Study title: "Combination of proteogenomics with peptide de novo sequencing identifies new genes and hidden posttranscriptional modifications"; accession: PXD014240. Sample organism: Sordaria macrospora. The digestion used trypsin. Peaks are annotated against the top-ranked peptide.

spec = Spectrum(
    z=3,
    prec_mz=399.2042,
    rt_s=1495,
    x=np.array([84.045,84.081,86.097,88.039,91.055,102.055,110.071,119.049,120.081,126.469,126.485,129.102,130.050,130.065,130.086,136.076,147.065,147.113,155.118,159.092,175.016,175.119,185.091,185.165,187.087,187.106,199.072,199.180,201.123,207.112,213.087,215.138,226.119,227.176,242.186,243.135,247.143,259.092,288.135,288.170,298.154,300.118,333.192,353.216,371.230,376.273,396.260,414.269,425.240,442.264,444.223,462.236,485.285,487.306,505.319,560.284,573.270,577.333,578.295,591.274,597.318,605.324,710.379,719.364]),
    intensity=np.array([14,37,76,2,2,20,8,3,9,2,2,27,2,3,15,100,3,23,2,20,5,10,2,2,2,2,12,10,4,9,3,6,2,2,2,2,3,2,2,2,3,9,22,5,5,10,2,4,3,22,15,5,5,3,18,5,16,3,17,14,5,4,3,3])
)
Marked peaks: E-H2O immonium 84.045, K-NH3 immonium 84.081, L/I immonium 86.097, E immonium 102.055, y1-H2O 129.102, y1-NH3 130.086, Y immonium 136.076, y1 147.113, W immonium 159.092, int LE-CO 215.138, b2 242.186, int LE 243.135, int EE 259.092, y2 333.192, b3-H2O 353.216, b3 371.230, a4 414.269, b4-NH3 425.240, b4 442.264, y3-H2O 444.223, y3 462.236, y4-H2O 573.270, a5 577.333, y4 591.274, b5 605.324
Interpretation: KLEAYEEWK 99%
Modifications: none; Formula: C56H82N12O17; Theoretical neutral mass: 1194.5921 Da; Explained intensity: 71%; From protein: DEAD/DEAH box helicase (SMACR_01134, A0A8S8ZM46); Location: 1146-1154; Species: Sordaria macrospora; Observed mass: 1194.591 Da